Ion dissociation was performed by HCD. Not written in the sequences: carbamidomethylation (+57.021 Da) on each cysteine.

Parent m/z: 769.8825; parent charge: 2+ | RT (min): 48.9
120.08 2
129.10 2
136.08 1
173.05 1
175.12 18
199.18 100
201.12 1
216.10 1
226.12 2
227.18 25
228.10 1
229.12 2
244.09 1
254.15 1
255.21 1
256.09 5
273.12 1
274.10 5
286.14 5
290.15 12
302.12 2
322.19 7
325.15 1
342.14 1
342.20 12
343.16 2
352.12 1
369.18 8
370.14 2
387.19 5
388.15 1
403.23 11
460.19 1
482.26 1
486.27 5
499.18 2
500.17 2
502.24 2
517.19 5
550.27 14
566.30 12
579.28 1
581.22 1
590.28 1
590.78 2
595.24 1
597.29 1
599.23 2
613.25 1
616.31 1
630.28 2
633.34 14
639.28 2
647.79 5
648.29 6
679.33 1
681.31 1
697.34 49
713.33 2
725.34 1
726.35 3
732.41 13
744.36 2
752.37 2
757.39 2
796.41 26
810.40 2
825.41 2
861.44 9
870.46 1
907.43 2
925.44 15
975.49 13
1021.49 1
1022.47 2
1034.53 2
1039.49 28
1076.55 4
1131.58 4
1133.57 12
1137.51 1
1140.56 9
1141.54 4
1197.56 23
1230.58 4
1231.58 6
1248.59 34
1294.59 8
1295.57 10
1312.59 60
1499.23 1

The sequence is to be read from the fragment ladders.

Since the precursor at m/z 769.8825 has charge 2+, its neutral mass is 1537.750 Da.

y-ion series, C-terminus onward, starting at 19.018 (water plus a proton):
y1 175.12: +156.10 = R
y2 290.15: +115.03 = D
y3 403.23: +113.08 = L/I
y4 550.27: +147.04 = M(+15.99)
y5 697.34: +147.07 = F
y6 796.41: +99.07 = V
y7 925.44: +129.03 = E
y8 1039.49: +114.05 = N
y10 1197.56: +158.07 = maybe A + S, or G + T; order not shown
y11 1312.59: +115.03 = D
Last y ion to whole peptide (MH+): 226.17 = maybe L/I + L/I

b ladder, starting at 1.007 for a proton, read from the N-terminus:
b2 227.18: +226.17 = maybe L/I + L/I
b3 342.20: +115.02 = D

Putting the steps together: (226.17 Da)D(158.07 Da)NEVFM[+15.9949]LDR. This is not a full sequence. Any L could be I.

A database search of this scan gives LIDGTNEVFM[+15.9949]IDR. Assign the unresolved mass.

Gap 226.17 -> LI (226.168)
Gap 158.07 -> GT (158.069)
Calculated mass 1537.745 Da; observed 1537.750 Da.

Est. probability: 0.99
Assigned peaks:
175.12 y1
290.15 y2
403.23 y3
550.27 y4
697.34 y5
796.41 y6
925.44 y7
1039.49 y8
1197.56 y10
1312.59 y11
713.33 y12++
227.18 b2
342.20 b3
273.12 y2-NH3
486.27 y4-CH4SO
633.34 y5-CH4SO
679.33 y5-H2O
732.41 y6-CH4SO
907.43 y7-H2O
975.49 y8-CH4SO
1021.49 y8-H2O
1022.47 y8-NH3
1133.57 y10-CH4SO
590.28 y10-H2O++
1248.59 y11-CH4SO
1294.59 y11-H2O
1295.57 y11-NH3
647.79 y11-H2O++
648.29 y11-NH3++
482.26 b5-H2O
597.29 b6-NH3
725.34 b7-H2O
825.41 b8-NH3
199.18 a2
173.05 int. DG
201.12 int. ID-CO
216.10 int. TN
229.12 int. ID
244.09 int. NE
256.09 int. DGT-H2O
274.10 int. DGT
286.14 int. IDG
325.15 int. NEV-H2O
343.16 int. NEV
387.19 int. IDGT
388.15 int. DGTN
120.08 immonium F
590.78 y10-H2O++ isotope